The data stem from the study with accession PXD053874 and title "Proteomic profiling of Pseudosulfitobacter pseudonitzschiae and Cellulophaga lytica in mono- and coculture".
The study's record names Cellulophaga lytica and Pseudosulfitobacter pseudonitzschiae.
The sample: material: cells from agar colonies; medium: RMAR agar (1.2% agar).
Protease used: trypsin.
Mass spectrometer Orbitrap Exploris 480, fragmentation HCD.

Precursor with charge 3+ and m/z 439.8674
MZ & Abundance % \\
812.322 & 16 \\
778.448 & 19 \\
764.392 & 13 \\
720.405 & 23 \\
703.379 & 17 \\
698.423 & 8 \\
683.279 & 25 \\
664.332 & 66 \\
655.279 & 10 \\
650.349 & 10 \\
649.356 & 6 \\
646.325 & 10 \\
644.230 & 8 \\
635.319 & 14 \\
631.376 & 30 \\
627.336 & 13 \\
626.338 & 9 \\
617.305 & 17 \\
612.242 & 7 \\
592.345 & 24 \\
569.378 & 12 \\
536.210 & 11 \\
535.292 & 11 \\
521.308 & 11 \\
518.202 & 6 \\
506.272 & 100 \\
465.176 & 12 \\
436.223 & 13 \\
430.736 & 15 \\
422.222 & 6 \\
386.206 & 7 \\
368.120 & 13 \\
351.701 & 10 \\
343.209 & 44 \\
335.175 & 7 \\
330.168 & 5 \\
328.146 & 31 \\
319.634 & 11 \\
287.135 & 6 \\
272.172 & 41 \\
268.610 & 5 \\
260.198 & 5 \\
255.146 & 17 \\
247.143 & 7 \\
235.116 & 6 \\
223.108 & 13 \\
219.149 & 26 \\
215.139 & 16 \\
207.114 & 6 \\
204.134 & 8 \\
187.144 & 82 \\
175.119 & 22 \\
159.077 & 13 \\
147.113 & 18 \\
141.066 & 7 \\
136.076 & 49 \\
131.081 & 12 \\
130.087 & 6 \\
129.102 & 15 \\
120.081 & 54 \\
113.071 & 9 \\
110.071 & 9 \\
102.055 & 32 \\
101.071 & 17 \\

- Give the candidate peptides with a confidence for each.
  APHDDFEYAPR (0.99)

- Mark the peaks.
  102.055,E immonium
110.071,H immonium
120.081,F immonium
136.076,Y immonium
175.119,y1
255.146,y2-NH3
268.610,b5 2+
272.172,y2
343.209,y3
368.120,internal HDD
465.176,internal PHDD
506.272,y4
518.202,b5-H2O
536.210,b5
612.242,internal PHDDF
617.305,y5-H2O
635.319,y5
683.279,b6
812.322,b7